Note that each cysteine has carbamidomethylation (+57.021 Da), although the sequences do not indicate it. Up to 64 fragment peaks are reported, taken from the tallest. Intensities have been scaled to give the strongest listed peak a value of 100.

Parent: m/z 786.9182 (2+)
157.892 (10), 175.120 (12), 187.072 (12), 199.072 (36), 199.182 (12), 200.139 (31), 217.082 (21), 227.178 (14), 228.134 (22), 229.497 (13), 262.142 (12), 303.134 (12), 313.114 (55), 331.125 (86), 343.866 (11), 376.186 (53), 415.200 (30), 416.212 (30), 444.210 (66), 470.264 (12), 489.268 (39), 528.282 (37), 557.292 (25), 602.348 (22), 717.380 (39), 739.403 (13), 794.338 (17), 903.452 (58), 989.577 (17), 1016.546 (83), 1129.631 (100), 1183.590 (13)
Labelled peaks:
y2	262.142
y3	376.186
y4	489.268
y5	602.348
y6	717.380
y7	903.452
y8	1016.546
y9	1129.631
b2	217.082
b3	331.125
b4	444.210
b5	557.292
b2-H2O	199.072
b3-H2O	313.114
a3	303.134
a4	416.212
internal-NI-CO	200.139
internal-NI	228.134
internal-LWD	415.200
internal-ILWD	528.282
Interpretation: DTNIILWDIINDK
Confidence in the match: 99%
Alternative assignments: none close
Modified residues: none
Elemental formula: C71H113N17O23
Mass error: +1.5 ppm
Share of listed intensity explained: 85%
Cleavages seen: 10 of 12
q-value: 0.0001
Precursor neutral mass: 1571.822 Da

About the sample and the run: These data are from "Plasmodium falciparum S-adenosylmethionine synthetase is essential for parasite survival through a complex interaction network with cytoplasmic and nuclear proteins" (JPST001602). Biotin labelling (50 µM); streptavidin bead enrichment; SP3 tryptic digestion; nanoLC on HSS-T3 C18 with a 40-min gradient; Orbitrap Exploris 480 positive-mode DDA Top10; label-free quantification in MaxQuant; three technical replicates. The protease here was trypsin. Fragment ions were generated by HCD.